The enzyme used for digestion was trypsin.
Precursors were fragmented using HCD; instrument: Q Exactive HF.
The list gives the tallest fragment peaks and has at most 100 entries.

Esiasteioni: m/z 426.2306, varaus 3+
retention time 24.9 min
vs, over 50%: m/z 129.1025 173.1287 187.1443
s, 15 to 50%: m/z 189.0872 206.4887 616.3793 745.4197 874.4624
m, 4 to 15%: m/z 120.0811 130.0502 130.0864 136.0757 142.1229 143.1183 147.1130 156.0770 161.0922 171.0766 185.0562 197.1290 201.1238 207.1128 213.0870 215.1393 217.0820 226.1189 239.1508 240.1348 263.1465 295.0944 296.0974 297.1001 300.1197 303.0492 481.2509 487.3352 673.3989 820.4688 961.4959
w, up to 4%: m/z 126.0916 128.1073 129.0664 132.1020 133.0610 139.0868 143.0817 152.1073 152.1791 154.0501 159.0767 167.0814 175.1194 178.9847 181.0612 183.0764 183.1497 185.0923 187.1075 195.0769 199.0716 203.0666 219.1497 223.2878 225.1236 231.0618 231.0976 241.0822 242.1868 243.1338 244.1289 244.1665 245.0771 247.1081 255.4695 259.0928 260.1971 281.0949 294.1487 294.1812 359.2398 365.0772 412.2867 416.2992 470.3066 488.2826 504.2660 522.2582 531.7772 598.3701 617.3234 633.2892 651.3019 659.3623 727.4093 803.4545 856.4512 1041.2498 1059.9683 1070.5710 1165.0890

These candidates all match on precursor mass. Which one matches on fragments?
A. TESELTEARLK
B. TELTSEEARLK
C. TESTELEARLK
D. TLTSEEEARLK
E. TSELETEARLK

Answer D: TLTSEEEARLK. b and y ion matches: 7 for A, 8 for B, 7 for C, 11 for D and 7 for E.

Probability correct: 99%
Fragment assignments:
147.1130 y1 +K
260.1971 y2 +L
416.2992 y3 +R
487.3352 y4 +A
616.3793 y5 +E
745.4197 y6 +E
874.4624 y7 +E
961.4959 y8 +S
481.2509 y8^2
531.7772 y9^2 +T
215.1393 b2 +TL
129.1025 y1-18
130.0864 y1-17
242.1868 y2-18
470.3066 y4-17
598.3701 y5-18
727.4093 y6-18
856.4512 y7-18
197.1290 b2-18
187.1443 a2